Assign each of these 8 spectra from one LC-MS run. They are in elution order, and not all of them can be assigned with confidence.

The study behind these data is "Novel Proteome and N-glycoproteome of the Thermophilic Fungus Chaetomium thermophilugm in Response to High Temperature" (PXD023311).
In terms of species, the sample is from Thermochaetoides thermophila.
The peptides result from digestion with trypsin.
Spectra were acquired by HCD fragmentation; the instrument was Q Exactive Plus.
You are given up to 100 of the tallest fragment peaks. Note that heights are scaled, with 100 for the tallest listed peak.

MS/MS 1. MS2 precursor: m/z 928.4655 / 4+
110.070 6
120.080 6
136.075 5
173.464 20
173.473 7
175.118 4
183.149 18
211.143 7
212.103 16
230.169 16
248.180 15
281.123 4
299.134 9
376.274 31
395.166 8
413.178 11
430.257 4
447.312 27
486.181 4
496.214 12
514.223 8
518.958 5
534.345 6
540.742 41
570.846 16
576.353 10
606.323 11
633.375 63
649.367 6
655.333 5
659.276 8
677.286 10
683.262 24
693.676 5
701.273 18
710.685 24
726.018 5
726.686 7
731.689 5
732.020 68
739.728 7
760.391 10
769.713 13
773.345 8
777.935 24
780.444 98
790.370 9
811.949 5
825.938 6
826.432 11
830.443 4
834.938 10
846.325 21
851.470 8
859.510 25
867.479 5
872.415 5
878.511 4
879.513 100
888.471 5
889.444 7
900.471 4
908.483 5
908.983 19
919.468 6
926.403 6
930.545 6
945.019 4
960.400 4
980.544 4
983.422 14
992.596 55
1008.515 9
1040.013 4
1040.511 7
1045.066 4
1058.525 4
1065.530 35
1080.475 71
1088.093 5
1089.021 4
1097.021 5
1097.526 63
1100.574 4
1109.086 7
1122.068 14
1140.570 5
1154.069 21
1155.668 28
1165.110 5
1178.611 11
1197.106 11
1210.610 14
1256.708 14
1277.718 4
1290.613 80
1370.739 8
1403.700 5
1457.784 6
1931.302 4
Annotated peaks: y1+ +R at 175.118 | y7+ at 926.403 | y8+ +G at 983.422 | y9+ +P at 1080.475 | y9++ at 540.742 | y11+ +PL at 1290.613 | y12+ +L at 1403.700 | b6++ at 570.846 | b10++ at 777.935 | b10+++ at 518.958 | b11++ +F at 851.470 | b12++ +D at 908.983 | b12+++ at 606.323 | b13+++ +M[+15.9949] at 655.333 | b14++ +D at 1040.013 | b14+++ at 693.676 | b15++ +D at 1097.526 | b15+++ at 732.020 | b16++ +L at 1154.069 | b16+++ at 769.713 | b17++ +L at 1210.610 | b12-NH3++ at 900.471 | b15-NH3++ at 1089.021 | imm. F at 120.080 | tag ion at 230.169 | b14++ 13C at 1040.511
First choice: [+229.1629]-RK[+229.1629]PGQDIGEDFDM[+15.9949]DDLLPLPGSC[+57.0215]EEVFR at M+1, probability 90%
Theoretical neutral mass: 3708.8169 Da
Explained intensity: 35%

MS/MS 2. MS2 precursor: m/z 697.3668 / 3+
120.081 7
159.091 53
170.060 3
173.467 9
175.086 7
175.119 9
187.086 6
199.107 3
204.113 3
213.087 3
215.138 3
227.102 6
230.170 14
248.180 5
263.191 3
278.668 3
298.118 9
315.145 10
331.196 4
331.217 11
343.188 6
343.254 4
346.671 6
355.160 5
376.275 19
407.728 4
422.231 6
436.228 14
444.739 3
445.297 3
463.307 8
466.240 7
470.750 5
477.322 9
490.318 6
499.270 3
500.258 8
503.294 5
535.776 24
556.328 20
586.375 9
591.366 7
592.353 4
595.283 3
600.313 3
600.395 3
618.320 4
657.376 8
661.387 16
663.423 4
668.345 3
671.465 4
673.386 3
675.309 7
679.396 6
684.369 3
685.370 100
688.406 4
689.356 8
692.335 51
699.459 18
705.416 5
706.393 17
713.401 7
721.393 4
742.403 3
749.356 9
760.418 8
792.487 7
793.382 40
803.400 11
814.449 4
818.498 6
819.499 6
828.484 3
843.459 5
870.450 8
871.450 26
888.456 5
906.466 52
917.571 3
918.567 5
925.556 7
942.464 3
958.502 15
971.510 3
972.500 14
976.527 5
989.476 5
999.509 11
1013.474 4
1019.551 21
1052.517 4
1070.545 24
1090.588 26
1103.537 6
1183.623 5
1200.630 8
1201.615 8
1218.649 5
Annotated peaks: y1+ +R at 175.119 | y3+ +QY at 466.240 | y4+ +E at 595.283 | y5+ +P at 692.335 | y5++ at 346.671 | y6+ +T at 793.382 | y7+ +L at 906.466 | y8+ +I at 1019.551 | y9+ +A at 1090.588 | y10+ +Q at 1218.649 | b1+ +[+229.1629]-T at 331.217 | b3+ +PQ at 556.328 | b4+ +E at 685.370 | b5+ +W at 871.450 | b6+ +Q at 999.509 | b7+ +A at 1070.545 | b8+ +I at 1183.623 | y5-NH3+ at 675.309 | y7-H2O+ at 888.456 | y10-H2O+ at 1200.630 | y10-NH3+ at 1201.615 | b4-NH3+ at 668.345 | a4+ at 657.376 | a5+ at 843.459 | a6+ at 971.510 | int TP at 199.107 | int LT at 215.138 | int PE at 227.102 | int WQ at 315.145 | int PQE at 355.160 | imm. W at 159.091 | tag ion at 230.170
First choice: [+229.1629]-TPQEWQAILTPEQYR at M+1, probability 99%
Theoretical neutral mass: 2088.0843 Da
Explained intensity: 55%

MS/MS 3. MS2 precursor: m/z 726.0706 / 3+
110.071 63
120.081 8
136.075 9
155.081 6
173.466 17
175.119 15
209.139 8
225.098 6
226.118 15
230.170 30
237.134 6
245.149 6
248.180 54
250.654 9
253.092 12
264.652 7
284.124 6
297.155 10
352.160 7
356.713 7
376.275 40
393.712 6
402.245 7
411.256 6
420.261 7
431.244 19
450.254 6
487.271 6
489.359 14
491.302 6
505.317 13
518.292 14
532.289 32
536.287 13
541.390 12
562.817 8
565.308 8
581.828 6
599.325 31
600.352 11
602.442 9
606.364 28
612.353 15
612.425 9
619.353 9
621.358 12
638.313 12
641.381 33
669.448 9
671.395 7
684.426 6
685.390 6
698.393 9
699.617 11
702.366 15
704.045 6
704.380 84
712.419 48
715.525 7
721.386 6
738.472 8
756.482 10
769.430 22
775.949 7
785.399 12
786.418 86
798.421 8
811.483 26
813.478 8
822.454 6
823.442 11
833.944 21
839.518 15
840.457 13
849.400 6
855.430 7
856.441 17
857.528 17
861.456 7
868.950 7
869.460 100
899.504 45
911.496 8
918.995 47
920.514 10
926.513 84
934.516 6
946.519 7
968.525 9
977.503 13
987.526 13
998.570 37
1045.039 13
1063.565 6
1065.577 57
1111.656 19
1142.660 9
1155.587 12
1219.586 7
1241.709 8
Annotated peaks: y1+ +R at 175.119 | y3+ +LN at 402.245 | y4+ +Y at 565.308 | y5+ +H at 702.366 | y6+ +M[+15.9949] at 849.400 | y10+ at 1219.586 | b3+ +[+229.1629]-VIV at 541.390 | b4+ +A at 612.425 | b5+ +G at 669.448 | b6+ +S at 756.482 | b7+ +T at 857.528 | b10+ +VGE at 1142.660 | y6-CH4SO+ at 785.399 | y7-CH4SO+ at 856.441 | y10-CH4SO+ at 1155.587 | b6-H2O+ at 738.472 | b7-H2O+ at 839.518 | imm. H at 110.071 | imm. Y at 136.075 | tag ion at 230.170
First choice: [+229.1629]-VIVAGSTVGELAM[+15.9949]HYLNR at M+1, probability 90%
Theoretical neutral mass: 2174.1721 Da
Explained intensity: 17%

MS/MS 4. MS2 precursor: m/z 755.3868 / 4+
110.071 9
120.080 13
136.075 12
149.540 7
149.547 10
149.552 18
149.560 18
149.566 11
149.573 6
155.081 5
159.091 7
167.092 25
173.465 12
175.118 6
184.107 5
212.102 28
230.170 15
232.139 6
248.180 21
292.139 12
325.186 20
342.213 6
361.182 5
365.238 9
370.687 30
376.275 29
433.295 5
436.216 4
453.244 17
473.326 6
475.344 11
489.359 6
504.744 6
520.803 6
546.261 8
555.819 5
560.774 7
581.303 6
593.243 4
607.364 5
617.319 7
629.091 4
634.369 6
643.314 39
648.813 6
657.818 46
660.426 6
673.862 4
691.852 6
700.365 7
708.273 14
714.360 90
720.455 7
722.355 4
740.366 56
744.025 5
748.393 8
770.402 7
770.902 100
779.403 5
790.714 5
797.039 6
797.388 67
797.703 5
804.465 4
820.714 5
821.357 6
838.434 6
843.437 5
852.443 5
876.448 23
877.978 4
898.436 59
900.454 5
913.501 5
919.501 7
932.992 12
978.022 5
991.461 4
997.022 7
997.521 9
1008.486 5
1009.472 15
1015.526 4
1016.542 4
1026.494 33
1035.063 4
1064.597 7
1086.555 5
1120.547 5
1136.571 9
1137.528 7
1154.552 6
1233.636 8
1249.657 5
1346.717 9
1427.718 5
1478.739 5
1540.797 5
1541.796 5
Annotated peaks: y1+ +R at 175.118 | y2+ +G at 232.139 | y3+ +E at 361.182 | y5+ +GQ at 546.261 | y6+ +P at 643.314 | y7+ +P at 740.366 | y7++ at 370.687 | y8+ +G at 797.388 | y9+ +T at 898.436 | y10+ +Q at 1026.494 | y11+ +Q at 1154.552 | y14+ +PNL at 1478.739 | b8++ at 657.818 | b9+ +L at 1427.718 | b9++ at 714.360 | b10+ +L at 1540.797 | b10++ at 770.902 | b12++ +PN at 876.448 | b13++ +L at 932.992 | b14++ +Q at 997.022 | y7-H2O+ at 722.355 | y10-H2O+ at 1008.486 | y10-NH3+ at 1009.472 | y10-H2O++ at 504.744 | y11-NH3+ at 1137.528 | b8-H2O++ at 648.813 | int GP at 155.081 | int PN-CO at 184.107 | int PN at 212.102 | int LPN at 325.186 | int PNLQ at 453.244 | int PNLQQ at 581.303 | imm. H at 110.071 | imm. Y at 136.075 | imm. W at 159.091 | tag ion at 230.170 | b14++ 13C at 997.521 | b10+ 13C at 1541.796
First choice: [+229.1629]-H[+57.0215]PWDDITYLLPNLQQTGPPGQEGR, probability 50%; else [+229.1629]-HPWD[+57.0215]DITYLLPNLQQTGPPGQEGR, probability 10%; else [+229.1629]-HPWDD[+57.0215]ITYLLPNLQQTGPPGQEGR, probability 10%
The peaks do not settle the modification site.

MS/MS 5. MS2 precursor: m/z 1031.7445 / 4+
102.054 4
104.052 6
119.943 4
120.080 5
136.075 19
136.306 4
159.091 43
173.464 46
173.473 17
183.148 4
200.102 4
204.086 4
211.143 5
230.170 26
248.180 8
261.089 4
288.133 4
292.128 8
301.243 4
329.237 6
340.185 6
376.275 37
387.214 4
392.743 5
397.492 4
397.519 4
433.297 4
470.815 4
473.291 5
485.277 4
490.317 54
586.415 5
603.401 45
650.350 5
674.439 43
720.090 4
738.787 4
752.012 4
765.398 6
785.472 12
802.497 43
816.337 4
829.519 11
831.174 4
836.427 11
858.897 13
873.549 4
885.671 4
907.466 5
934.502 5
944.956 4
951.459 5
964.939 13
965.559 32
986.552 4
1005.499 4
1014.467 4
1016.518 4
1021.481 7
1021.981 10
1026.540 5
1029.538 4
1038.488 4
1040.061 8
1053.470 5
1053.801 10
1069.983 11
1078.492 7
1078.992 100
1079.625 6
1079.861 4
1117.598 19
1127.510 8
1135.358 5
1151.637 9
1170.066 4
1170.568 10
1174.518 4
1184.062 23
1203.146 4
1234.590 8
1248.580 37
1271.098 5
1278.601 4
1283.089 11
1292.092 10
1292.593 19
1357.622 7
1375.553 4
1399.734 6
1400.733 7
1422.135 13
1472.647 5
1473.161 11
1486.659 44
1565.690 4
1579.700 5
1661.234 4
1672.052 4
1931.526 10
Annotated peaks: y1+ +K[+229.1629] at 376.275 | y2+ +N at 490.317 | y3+ +L at 603.401 | y4+ +A at 674.439 | y5+ +Q at 802.497 | y6+ +Y at 965.559 | y7+ +W at 1151.637 | b1+ +[+229.1629]-V at 329.237 | b5+ at 765.398 | b7+ +GE at 951.459 | b8+ +S at 1038.488 | b13++ at 858.897 | b15++ +PD at 964.939 | b16++ +L at 1021.481 | b17++ +D at 1078.992 | b18++ +P at 1127.510 | b19++ +I at 1184.062 | b20++ +E at 1248.580 | b21++ +S at 1292.092 | b22++ +M at 1357.622 | b23++ +E at 1422.135 | b24++ +E at 1486.659 | b25++ +W at 1579.700 | b26++ +Y at 1661.234 | y2-NH3+ at 473.291 | y5-NH3+ at 785.472 | b17-H2O++ at 1069.983 | b21-H2O++ at 1283.089 | a1+ at 301.243 | int PI-CO at 183.148 | int QA at 200.102 | int PI at 211.143 | int ME at 261.089 | int YQ at 292.128 | int PIE at 340.185 | imm. E at 102.054 | imm. M at 104.052 | imm. Y at 136.075 | imm. W at 159.091 | tag ion at 230.170 | b16++ 13C at 1021.981 | b21++ 13C at 1292.593
First choice: [+229.1629]-VGYSEGESYTEERPDLDPIESMEEWYQALNK[+229.1629] at M+1, probability 99%
Theoretical neutral mass: 4121.9458 Da
Explained intensity: 67%

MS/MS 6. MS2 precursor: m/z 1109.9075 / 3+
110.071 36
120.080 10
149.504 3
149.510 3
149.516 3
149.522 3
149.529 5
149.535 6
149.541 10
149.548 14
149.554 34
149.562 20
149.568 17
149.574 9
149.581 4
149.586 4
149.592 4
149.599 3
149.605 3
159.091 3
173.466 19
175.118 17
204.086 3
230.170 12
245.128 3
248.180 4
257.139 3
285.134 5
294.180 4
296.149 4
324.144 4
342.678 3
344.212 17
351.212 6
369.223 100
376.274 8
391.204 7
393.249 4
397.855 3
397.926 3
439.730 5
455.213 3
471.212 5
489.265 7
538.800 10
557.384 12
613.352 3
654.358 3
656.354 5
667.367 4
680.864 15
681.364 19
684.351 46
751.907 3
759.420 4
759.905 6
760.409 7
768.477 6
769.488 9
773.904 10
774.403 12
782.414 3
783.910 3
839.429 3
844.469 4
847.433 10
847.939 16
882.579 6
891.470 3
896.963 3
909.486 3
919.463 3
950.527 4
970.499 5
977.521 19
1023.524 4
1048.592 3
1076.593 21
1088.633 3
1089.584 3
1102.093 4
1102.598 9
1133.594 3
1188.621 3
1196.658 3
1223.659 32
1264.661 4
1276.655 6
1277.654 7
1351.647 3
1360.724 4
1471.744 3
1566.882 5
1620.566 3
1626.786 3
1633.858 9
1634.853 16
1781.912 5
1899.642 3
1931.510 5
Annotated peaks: y1+ +R at 175.118 | y3+ +PP at 369.223 | y6+ +GID at 654.358 | y12+ at 1276.655 | y15+ +PFL at 1633.858 | b1+ +[+229.1629]-N at 344.212 | b4+ +PNE at 684.351 | b7+ +PPV at 977.521 | b8+ +V at 1076.593 | b9+ +F at 1223.659 | b10+ +H at 1360.724 | b10++ at 680.864 | b11++ +W at 773.904 | b12++ +F at 847.433 | y3-H2O+ at 351.212 | y14-H2O++ at 759.905 | y22-H2O++ at 1264.661 | a4+ at 656.354 | a8+ at 1048.592 | int FP at 245.128 | int FH-CO at 257.139 | int FH at 285.134 | int PPV at 294.180 | int HW-CO at 296.149 | int HW at 324.144 | int PPVV at 393.249 | int FHW at 471.212 | imm. H at 110.071 | imm. F at 120.080 | imm. W at 159.091 | tag ion at 230.170 | b10++ 13C at 681.364 | y14-H2O++ 13C at 760.409 | b11++ 13C at 774.403 | b12++ 13C at 847.939 | y12+ 13C at 1277.654 | y15+ 13C at 1634.853
First choice: [+229.1629]-NPNEPPVVFHWFPFLGSTITYGIDPPR at M+1, probability 90%
Theoretical neutral mass: 3325.7127 Da
Explained intensity: 58%

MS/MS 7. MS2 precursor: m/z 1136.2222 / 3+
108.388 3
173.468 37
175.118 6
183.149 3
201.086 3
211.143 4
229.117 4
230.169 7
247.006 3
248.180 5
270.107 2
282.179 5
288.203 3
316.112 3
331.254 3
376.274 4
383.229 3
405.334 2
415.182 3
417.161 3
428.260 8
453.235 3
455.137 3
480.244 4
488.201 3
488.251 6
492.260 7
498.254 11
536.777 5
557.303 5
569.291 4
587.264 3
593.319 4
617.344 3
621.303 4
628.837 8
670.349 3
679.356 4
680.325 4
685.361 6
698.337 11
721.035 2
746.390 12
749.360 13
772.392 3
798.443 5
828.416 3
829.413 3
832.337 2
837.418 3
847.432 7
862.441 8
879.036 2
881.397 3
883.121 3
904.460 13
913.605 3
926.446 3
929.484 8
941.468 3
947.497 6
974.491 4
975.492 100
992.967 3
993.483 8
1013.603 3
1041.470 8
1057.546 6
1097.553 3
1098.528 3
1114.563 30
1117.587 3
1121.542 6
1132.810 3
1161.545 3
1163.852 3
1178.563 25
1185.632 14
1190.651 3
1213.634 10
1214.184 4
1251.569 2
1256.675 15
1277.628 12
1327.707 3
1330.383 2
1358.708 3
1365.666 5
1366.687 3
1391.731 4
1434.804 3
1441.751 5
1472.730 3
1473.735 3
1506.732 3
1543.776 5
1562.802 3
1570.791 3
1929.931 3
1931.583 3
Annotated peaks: y1+ +R at 175.118 | y2+ +L at 288.203 | y4+ +GM[+15.9949] at 492.260 | y5+ +E at 621.303 | y6+ +Q at 749.360 | y7+ +I at 862.441 | y8+ +M at 993.483 | y9+ +Q at 1121.542 | y10+ +G at 1178.563 | y11+ +V at 1277.628 | b4+ at 617.344 | b5+ +E at 746.390 | b6+ +T at 847.432 | b7+ +G at 904.460 | b8+ +A at 975.492 | b10+ +PL at 1185.632 | b11+ +A at 1256.675 | b13+ +TD at 1472.730 | b14+ +A at 1543.776 | y4-CH4SO+ at 428.260 | y5-CH4SO+ at 557.303 | y6-CH4SO+ at 685.361 | y7-CH4SO+ at 798.443 | y8-CH4SO+ at 929.484 | y9-CH4SO+ at 1057.546 | y10-CH4SO+ at 1114.563 | y10-NH3+ at 1161.545 | y11-CH4SO+ at 1213.634 | y13-CH4SO+ at 1441.751 | y14-CH4SO+ at 1570.791 | a8+ at 947.497 | int PL-CO at 183.149 | int AE at 201.086 | int PL at 211.143 | int EV at 229.117 | int APL at 282.179 | int DAE at 316.112 | int PLAT at 383.229 | int DAEV at 415.182 | int TDAE at 417.161 | int PLATD at 498.254 | int PLATDA at 569.291 | tag ion at 230.169 | b13+ 13C at 1473.735
First choice: [+229.1629]-TQSAETGAPLATDAEVEDLVGQMIQEGM[+15.9949]LR at M+1, probability 99%
Theoretical neutral mass: 3404.6642 Da
Explained intensity: 64%

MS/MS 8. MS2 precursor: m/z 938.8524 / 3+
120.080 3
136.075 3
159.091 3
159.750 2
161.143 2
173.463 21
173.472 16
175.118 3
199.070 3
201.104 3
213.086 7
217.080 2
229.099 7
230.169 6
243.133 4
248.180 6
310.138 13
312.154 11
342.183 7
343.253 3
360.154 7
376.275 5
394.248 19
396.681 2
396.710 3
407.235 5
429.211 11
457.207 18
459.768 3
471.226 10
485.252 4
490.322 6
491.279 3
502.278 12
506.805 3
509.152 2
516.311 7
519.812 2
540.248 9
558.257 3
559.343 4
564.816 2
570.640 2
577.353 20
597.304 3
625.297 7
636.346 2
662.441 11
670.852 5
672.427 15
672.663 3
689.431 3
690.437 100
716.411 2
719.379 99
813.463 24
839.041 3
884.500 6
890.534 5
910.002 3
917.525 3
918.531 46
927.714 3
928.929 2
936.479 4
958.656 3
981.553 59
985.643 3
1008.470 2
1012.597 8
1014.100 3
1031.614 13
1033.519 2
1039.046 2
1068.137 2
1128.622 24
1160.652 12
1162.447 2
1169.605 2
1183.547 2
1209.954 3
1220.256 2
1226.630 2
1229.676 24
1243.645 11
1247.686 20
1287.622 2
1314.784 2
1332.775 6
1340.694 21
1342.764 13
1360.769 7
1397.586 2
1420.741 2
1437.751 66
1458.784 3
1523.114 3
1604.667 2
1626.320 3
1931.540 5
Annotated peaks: y1+ +R at 175.118 | y4+ +PVM at 502.278 | y6+ +TL at 716.411 | y7+ +P at 813.463 | y7++ at 407.235 | y8+ +A at 884.500 | y9+ +P at 981.553 | y9++ at 491.279 | y10+ +F at 1128.622 | y10++ at 564.816 | y11+ +D at 1243.645 | y12+ +P at 1340.694 | y12++ at 670.852 | b1+ +[+229.1629]-L at 343.253 | b2+ +F at 490.322 | b3+ +S at 577.353 | b4+ +I at 690.437 | b6+ +PM at 918.531 | b7+ +L at 1031.614 | b8+ +E at 1160.652 | b9+ +S at 1247.686 | b10+ +L at 1360.769 | y4-NH3+ at 485.252 | y4-NH3++ at 243.133 | y11-NH3+ at 1226.630 | b3-H2O+ at 559.343 | b4-H2O+ at 672.427 | b9-H2O+ at 1229.676 | b10-H2O+ at 1342.764 | a4+ at 662.441 | a6+ at 890.534 | a10+ at 1332.775 | int ES-H2O at 199.070 | int PM-CO at 201.104 | int PD at 213.086 | int ES at 217.080 | int PM at 229.099 | int IPM at 342.183 | int PDF at 360.154 | int PDFP at 457.207 | int PMLE at 471.226 | int PMLES at 558.257 | int PDFPAP at 625.297 | imm. F at 120.080 | tag ion at 230.169
First choice: [+229.1629]-LFSIPMLESLP[+15.9949]PDFPAPTLPVMR at M+1, probability 90%
Theoretical neutral mass: 2812.5110 Da
Explained intensity: 59%